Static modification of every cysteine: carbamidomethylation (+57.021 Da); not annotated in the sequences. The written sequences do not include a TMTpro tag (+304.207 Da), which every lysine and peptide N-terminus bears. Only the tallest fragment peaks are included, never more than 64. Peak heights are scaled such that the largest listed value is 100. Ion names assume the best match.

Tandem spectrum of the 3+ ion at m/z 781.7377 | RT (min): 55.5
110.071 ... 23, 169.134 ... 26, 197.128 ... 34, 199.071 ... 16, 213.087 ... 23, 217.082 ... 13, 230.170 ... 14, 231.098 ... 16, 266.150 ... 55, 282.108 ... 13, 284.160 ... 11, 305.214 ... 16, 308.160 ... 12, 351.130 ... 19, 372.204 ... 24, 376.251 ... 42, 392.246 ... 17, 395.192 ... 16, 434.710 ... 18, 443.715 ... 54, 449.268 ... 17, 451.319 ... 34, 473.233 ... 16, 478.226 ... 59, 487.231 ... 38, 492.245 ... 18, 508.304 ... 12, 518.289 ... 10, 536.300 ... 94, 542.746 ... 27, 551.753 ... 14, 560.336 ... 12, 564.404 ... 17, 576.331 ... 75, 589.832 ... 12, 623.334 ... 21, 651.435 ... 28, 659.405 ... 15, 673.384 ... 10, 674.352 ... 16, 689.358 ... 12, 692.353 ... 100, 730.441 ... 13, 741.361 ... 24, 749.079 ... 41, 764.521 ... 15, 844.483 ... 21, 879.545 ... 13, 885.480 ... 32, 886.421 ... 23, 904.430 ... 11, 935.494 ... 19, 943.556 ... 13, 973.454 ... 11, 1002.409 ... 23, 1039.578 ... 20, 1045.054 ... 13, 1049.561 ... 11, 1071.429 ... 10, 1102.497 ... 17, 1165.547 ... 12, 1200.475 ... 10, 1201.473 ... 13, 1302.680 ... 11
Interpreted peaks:
451.32 y_1
564.40 y_2
651.44 y_3
764.52 y_4
879.55 y_5
1039.58 y_6
376.25 b_1
560.34 b_3
659.41 b_4
730.44 b_5
844.48 b_6
943.56 b_7
623.33 y_8-H3PO4 2+
1302.68 y_9-H3PO4
935.49 y_15-H3PO4 2+
741.36 b_12-H3PO4 2+
749.08 precursor-H3PO4 3+
266.15 internal PSV-H2O
284.16 internal PSV
110.07 immonium H
305.21 tag ion
Proposed sequence: APSVANVGS(ph)HCDLSLK [firm, 99%]
Modified residues: phosphorylation on S9 | Precursor mass error: -1.6 ppm | Explained intensity: 31% | Cleavages seen: 12 of 15 | Organism: Homo sapiens | Measured neutral mass: 2342.191 Da

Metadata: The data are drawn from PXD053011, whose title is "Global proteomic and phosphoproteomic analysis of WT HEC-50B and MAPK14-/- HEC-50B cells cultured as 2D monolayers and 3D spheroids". Source species: Homo sapiens. Recorded for this sample: strain: HEC-50B; material: cells; time: 12 days culture; extract: phosphopeptides (Fe-NTA enrichment); mixed conditions: wild type and MAPK14 knockout, 2D monolayer and 3D spheroid; fraction: 1. Digestion was done with trypsin. Instrument used: Orbitrap Exploris 480. Fragmentation used: HCD.